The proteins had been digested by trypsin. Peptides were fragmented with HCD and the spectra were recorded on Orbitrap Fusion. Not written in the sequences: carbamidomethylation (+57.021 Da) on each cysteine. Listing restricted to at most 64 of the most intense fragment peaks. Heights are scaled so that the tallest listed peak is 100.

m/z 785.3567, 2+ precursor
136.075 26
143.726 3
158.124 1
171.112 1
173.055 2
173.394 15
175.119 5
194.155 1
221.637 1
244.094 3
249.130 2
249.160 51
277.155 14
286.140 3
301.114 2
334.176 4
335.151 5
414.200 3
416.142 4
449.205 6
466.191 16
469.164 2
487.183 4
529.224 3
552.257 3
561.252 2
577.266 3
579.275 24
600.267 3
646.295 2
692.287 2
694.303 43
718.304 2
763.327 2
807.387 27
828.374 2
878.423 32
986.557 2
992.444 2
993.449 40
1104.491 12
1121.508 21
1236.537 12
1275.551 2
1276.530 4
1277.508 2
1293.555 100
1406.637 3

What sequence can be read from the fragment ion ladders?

Precursor neutral mass is 1568.699 Da (m/z 785.3567, charge state 2+).

y ladder as read from the C-terminus, with water plus a proton (19.018) as the base:
y1 175.119: +156.101 = R
y2 335.151: +160.032 = C(+57.02)
y3 466.191: +131.040 = M
y4 579.275: +113.084 = L/I
y5 694.303: +115.028 = D
y6 807.387: +113.084 = L/I
y7 878.423: +71.036 = A
y8 993.449: +115.026 = D
y9 1121.508: +128.059 = Q
y10 1236.537: +115.029 = D
y11 1293.555: +57.018 = G
y12 1406.637: +113.082 = L/I
Final y -> MH+: 163.07 = Y

b series, N-terminal residue first, counted from a proton (1.007):
b2 277.155: +276.148 = a gap, perhaps L/I + Y
b3 334.176: +57.021 = G
b4 449.205: +115.029 = D
b5 577.266: +128.061 = Q
b6 692.287: +115.021 = D
b7 763.327: +71.040 = A

For the matched peptide, YLGDQDAIDIMCR, the calculated mass is 1568.696 Da. Note that the steps do not separate L from I.

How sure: firm
Fragment ions: 136.075 -> immonium Y; 171.112 -> int. LG; 173.055 -> int. GD; 175.119 -> y1+; 244.094 -> int. DQ; 249.160 -> a2+; 277.155 -> b2+; 286.140 -> int. LGD; 301.114 -> int. GDQ; 334.176 -> b3+; 335.151 -> y2+; 414.200 -> int. LGDQ; 416.142 -> int. GDQD; 449.205 -> b4+; 466.191 -> y3+; 552.257 -> y9-H2O++; 561.252 -> y9++; 577.266 -> b5+; 579.275 -> y4+; 692.287 -> b6+; 694.303 -> y5+; 763.327 -> b7+; 807.387 -> y6+; 878.423 -> y7+; 993.449 -> y8+; 1104.491 -> y9-NH3+; 1121.508 -> y9+; 1236.537 -> y10+; 1275.551 -> y11-H2O+; 1276.530 -> y11-NH3+; 1293.555 -> y11+; 1406.637 -> y12+